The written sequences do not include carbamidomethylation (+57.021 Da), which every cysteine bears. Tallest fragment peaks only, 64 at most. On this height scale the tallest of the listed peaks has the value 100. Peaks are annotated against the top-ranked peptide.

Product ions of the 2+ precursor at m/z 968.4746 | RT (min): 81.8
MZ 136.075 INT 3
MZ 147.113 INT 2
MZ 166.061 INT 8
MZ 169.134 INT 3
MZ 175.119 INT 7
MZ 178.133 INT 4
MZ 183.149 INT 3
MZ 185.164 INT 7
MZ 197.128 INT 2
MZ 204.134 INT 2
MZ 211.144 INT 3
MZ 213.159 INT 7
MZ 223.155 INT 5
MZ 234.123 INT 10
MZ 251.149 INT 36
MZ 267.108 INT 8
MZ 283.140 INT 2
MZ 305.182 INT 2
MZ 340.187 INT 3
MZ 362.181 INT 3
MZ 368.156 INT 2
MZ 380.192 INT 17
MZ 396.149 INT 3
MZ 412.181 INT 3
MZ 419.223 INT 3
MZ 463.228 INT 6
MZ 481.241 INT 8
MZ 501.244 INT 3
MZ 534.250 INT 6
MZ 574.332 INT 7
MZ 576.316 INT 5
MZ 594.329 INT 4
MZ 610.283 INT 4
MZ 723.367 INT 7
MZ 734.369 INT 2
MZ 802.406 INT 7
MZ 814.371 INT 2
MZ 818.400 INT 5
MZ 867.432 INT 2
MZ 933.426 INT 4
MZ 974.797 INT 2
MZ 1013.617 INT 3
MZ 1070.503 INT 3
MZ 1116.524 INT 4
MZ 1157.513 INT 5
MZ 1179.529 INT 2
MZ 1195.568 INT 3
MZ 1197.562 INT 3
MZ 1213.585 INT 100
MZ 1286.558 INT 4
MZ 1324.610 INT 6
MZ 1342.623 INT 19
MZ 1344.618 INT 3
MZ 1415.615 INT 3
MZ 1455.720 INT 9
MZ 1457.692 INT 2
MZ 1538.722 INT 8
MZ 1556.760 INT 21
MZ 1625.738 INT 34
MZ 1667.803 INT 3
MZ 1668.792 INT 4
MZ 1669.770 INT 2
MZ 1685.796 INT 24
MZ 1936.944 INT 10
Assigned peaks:
ion	m/z
immonium Y	136.075
y1	175.119
a2	223.155
b2	251.149
int. HE	267.108
int. PGQ	283.140
int. LEP	340.187
b3-18	362.181
int. HET	368.156
b3	380.192
int. EPGQ	412.181
b4-18	463.228
b4	481.241
y3	501.244
b5-18	576.316
b5	594.329
b6	723.367
y6	802.406
y9	1116.524
y10-18	1195.568
y10	1213.585
y11-18	1324.610
y11	1342.623
y12	1455.720
y13	1556.760
y14-18	1667.803
y14-17	1668.792
y14	1685.796
Putative peptide: LHETLEPGQETSLYYR
How sure: very strong
Modifications: none; Molecular formula: C86H130N22O29; Theoretical neutral mass: 1934.9374 Da; Share of listed intensity explained: 65%; Precursor neutral mass: 1934.935 Da
Another precursor seems to contribute: VIVPLEESHDEDAQLSR, charge 2, m/z 968.98; its peaks: b2 213.159, y5 574.332, y7 818.400, y8 933.426, y10 1157.513, y11 1286.558, y14 1625.738

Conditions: In terms of species, the sample is from Schistosoma mansoni. Adult worms perfused from mice at 45 days, fixed in RNAlater, microdissected; sonicated, RapiGest denaturation, reduction/alkylation, trypsin digestion; nano-LC-MS/MS DDA on Q Exactive HF, Orbitrap Fusion (CID/HCD) or Q Exactive (geLC). Sample details: material: male posterior third (back end); time: adult, 45 days after mouse infection; sex: male. Digestion enzyme: trypsin.